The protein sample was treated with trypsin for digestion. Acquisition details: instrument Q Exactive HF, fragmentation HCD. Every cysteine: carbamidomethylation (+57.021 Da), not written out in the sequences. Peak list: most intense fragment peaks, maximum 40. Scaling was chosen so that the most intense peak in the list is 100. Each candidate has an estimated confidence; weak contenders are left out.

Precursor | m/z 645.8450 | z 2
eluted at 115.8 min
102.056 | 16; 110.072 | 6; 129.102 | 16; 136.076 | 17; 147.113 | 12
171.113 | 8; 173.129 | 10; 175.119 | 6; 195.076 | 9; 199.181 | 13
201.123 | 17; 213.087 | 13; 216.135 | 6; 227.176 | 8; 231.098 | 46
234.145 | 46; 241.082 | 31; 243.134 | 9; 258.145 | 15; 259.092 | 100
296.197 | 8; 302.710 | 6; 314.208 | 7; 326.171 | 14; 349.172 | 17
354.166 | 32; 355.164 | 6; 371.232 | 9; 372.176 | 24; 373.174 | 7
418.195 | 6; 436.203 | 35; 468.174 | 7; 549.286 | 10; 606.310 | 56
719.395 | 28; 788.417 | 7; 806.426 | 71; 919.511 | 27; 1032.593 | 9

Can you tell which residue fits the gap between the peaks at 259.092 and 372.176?
With a residue mass of 113.084, leucine or isoleucine (L/I) matches the gap of 113.084.

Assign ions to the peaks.
147.113 y1, 234.145 y2, 349.172 y3, 436.203 y4, 549.286 y5, 606.310 y6, 719.395 y7, 806.426 y8, 919.511 y9, 1032.593 y10, 259.092 b2, 372.176 b3, 129.102 y1-18, 216.135 y2-18, 418.195 y4-18, 788.417 y8-18, 241.082 b2-18, 354.166 b3-18, 102.056 a1, 231.098 a2, 171.113 int LG, 173.129 int LS-28, 199.181 int LL-28, 201.123 int LS, 227.176 int LL, 243.134 int EL, 258.145 int SLG, 296.197 int LLS-18, 314.208 int LLS, 371.232 int LSLG, 373.174 int GLSD

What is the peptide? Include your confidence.
EELLSLGLSDSK, secure, 99%

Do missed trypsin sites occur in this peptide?
Missed sites: 0.

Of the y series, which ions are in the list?
y1, y2, y3, y4, y5, y6, y7, y8, y9 and y10.